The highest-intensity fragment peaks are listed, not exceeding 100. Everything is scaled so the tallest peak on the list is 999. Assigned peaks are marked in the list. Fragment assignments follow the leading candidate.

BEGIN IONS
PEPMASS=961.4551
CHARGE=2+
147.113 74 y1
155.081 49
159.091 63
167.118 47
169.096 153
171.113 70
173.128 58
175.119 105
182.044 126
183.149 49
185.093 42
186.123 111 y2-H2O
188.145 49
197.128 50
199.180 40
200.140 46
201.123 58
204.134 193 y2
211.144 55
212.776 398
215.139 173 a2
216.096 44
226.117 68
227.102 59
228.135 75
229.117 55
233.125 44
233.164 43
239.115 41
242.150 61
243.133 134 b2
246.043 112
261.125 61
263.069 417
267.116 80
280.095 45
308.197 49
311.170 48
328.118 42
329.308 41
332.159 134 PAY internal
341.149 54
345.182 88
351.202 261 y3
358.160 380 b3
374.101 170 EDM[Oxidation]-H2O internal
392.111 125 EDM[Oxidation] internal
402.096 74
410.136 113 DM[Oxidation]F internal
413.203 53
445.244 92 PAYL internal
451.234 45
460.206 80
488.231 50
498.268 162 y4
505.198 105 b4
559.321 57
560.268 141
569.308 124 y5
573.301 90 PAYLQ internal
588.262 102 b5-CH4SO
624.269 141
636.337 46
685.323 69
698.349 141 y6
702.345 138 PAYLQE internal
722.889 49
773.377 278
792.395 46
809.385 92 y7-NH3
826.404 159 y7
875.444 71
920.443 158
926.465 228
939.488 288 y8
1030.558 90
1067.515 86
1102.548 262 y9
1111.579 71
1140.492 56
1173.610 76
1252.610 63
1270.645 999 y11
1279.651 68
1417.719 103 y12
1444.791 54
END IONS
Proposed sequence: LEDM[Oxidation]FPAYLQEAFFGK (confidence 99%)
Elemental formula: C91H128N18O26S
Calculated monoisotopic mass: 1920.8968 Da
Precursor error: -0.6 ppm
Cleavages seen: 13 of 15
Source protein: Histone-lysine N-methyltransferase 2D (KMT2D, O14686)
Residues whose order the peaks leave open: L1-E2, P6-A7

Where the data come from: Species of origin: Homo sapiens. Digested with trypsin. What were the spectra measured on? Q Exactive HF. Multiply charged fragments may be listed at their singly charged m/z, since the data were charge-deconvoluted.